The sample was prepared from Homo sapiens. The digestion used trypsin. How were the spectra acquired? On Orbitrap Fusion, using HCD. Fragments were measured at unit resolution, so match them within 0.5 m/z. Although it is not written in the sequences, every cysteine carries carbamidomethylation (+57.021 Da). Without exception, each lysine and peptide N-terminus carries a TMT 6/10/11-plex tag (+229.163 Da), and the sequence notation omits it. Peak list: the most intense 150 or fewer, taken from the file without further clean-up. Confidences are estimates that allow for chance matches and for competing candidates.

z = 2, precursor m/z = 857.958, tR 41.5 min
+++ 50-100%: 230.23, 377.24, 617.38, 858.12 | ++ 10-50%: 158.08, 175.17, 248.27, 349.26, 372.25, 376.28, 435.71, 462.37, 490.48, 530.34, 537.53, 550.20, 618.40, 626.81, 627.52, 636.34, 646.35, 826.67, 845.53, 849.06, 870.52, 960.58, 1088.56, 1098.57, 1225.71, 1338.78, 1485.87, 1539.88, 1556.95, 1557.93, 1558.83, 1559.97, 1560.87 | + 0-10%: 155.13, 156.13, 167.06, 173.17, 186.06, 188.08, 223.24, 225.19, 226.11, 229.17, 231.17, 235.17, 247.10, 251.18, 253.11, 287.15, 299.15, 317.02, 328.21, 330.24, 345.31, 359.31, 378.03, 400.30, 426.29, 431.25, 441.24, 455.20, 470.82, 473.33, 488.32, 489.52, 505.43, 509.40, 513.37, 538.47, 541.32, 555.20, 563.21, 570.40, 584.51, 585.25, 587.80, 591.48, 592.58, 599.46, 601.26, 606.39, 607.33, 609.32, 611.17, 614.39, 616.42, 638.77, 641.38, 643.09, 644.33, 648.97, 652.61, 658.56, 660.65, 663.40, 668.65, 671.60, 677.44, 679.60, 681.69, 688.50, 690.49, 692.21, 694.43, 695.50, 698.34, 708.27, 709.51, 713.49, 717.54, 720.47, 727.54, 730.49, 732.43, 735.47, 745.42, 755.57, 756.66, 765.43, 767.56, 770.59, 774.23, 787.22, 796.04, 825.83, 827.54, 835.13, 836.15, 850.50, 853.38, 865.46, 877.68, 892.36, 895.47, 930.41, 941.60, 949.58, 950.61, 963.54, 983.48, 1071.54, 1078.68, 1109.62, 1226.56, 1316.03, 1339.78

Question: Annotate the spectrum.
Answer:
175.17: y1+
345.31: y3+
349.26: a1+
377.24: b1+
462.37: a2+
473.33: y4+
490.48: b2+
513.37: y5-NH3+
530.34: y5+
599.46: a3+
617.38: y6+
618.40: y6+ M+1
627.52: b3+
727.54: a4+
732.43: y7+
755.57: b4+
845.53: y8+
849.06: precursor-H2O++
870.52: b5+
960.58: y9+
983.48: b6+
1071.54: y10-NH3+
1088.56: y10+
1098.57: b7+
1225.71: y11+ or b9-NH3+
1338.78: y12+
1339.78: y12+ M+1

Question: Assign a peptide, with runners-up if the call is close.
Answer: FLHQDIDSGQGIR
Estimated confidence: 0.99
Competing matches: -